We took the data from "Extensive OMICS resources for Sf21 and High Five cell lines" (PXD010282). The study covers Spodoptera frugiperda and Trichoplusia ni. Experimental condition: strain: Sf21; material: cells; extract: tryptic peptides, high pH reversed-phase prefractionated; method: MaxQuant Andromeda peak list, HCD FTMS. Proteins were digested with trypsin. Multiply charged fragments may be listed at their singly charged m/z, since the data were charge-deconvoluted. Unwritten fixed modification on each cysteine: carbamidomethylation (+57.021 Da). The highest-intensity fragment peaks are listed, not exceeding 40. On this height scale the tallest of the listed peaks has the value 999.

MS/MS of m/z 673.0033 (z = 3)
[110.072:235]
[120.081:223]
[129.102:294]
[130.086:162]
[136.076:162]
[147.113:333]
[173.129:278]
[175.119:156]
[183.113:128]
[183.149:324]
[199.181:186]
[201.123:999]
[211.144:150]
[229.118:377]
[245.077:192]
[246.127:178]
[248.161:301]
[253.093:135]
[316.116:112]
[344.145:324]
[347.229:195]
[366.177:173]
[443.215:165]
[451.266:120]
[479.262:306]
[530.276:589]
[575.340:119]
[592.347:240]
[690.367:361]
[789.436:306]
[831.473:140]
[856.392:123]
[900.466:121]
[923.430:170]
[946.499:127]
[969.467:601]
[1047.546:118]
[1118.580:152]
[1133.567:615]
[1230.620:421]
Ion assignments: y(1) at 147.113, y(2) at 248.161, y(3) at 347.229, y(5) at 575.340, y(6) at 690.367, y(7) at 789.436, b(4) at 479.262, b(5) at 592.347, b(8) at 969.467, y(1)-H2O at 129.102, y(1)-NH3 at 130.086, y(8)-NH3 at 900.466, a(2) at 199.181, a(4) at 451.266, internal VDE at 344.145, internal IDH at 366.177, internal VDEV at 443.215, imm H at 110.072, imm F at 120.081
Peptide matches: {"IIDHIFDDMQVDEVVTK": "99%"}
Mods: none
Formula: C89H141N21O30S
Precursor error: +0.3 ppm
Bonds covered: 9 of 16
Measured neutral mass: 2015.988 Da
Residues whose order the peaks leave open: I1-H4, F6-D8, M9-Q10, E13-V14